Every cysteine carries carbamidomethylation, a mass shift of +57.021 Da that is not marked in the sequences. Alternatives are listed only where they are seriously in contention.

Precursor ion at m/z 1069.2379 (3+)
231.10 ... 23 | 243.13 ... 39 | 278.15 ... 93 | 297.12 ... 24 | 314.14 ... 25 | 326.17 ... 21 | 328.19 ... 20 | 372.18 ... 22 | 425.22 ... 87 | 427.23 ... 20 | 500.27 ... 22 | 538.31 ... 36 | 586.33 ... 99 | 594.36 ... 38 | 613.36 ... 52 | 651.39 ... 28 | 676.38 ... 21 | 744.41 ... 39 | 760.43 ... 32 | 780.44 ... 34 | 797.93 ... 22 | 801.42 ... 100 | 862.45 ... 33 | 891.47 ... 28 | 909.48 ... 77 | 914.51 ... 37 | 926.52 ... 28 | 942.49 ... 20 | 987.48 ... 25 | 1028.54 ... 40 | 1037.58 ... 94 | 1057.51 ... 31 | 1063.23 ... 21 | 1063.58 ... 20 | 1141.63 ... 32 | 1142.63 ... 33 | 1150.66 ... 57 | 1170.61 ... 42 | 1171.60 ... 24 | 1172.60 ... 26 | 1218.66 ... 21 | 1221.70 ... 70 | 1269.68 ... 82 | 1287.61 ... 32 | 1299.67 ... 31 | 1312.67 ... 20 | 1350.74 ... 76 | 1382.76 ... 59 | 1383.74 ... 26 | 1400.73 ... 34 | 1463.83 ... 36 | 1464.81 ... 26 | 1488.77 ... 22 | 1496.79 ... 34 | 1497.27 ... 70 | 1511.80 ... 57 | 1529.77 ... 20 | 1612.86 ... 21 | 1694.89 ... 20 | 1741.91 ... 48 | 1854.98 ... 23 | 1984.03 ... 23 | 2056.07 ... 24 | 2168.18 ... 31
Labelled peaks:
y_2: 278.15
y_3: 425.22
y_4: 538.31
y_5: 651.39
y_6: 780.44
y_7: 909.48
y_8: 1037.58
y_9: 1150.66
y_10: 1221.70
y_11: 1350.74
y_12: 1463.83
y_25++: 1496.79
b_3: 328.19
b_9: 1028.54
b_10: 1141.63
b_11: 1269.68
b_12: 1382.76
b_13: 1511.80
b_14: 1612.86
b_15: 1741.91
b_16: 1854.98
b_17: 1984.03
y_7-H2O: 891.47
b_14-H2O++: 797.93
b_15-H2O++: 862.45
parent-NH3+++: 1063.23
int(ET): 231.10
int(LE): 243.13
int(EIE): 372.18
int(LKEE): 500.27
b_10 M+1: 1142.63
Best match: VIDDTNITRLQLETEIEALKEELLFMK as its M+1 isotope (0.90)
PTMs: none | Elemental formula: C142H238N34O47S | Monoisotopic mass: 3203.6999 Da | Cleavages seen: 19 of 26 | Species: Homo sapiens

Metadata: The sample originates from Homo sapiens. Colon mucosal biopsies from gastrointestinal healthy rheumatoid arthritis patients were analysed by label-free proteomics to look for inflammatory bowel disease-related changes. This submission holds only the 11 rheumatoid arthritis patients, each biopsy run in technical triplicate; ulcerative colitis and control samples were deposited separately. The sample: material: colon mucosa biopsy; clinical group: rheumatoid arthritis, gastrointestinal healthy; method: label-free LC-MS/MS, Q Exactive Plus, positive DDA. The protease here was trypsin. MS/MS fragmentation: HCD.